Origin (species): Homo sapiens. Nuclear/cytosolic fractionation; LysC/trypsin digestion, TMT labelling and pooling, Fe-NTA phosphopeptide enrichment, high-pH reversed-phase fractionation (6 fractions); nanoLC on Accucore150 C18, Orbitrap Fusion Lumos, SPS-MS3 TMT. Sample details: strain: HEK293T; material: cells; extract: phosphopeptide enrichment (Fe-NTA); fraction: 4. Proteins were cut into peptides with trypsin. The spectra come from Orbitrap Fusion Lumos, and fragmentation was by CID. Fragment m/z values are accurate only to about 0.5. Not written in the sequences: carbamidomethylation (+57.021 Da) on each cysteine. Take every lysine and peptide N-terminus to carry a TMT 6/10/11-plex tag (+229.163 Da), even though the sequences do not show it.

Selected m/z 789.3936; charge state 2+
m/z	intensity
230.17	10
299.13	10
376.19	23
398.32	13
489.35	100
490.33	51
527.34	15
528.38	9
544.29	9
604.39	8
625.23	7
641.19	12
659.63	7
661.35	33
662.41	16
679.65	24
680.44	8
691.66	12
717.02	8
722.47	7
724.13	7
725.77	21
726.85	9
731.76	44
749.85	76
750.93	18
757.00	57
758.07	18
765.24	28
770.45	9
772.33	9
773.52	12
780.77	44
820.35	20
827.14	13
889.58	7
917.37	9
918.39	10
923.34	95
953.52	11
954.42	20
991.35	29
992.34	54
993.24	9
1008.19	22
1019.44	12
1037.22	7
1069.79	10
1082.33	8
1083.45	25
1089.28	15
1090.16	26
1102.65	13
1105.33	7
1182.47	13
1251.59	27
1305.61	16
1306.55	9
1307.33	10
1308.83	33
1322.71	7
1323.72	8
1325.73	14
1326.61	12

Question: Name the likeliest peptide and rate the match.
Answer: S(+79.97)VEYEGDLK (almost certain, 99%)

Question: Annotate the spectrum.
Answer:
489.35 y2
780.77 precursor-18^2+
661.35 y4
991.35 b7-98
376.19 y1
662.41 y4 13C
1089.28 b7
527.34 b3-98
398.32 b2-98
953.52 y6
917.37 b5
772.33 y5-18
1082.33 y7
604.39 y3
625.23 b3

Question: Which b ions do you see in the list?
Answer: b3, b5 and b7.

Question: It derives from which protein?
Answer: TP53-binding protein 1 (TP53BP1, Q12888), residues 809 to 817.

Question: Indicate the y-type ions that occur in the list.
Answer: y1, y2, y3, y4, y6 and y7.

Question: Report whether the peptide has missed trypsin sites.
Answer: Count: 0.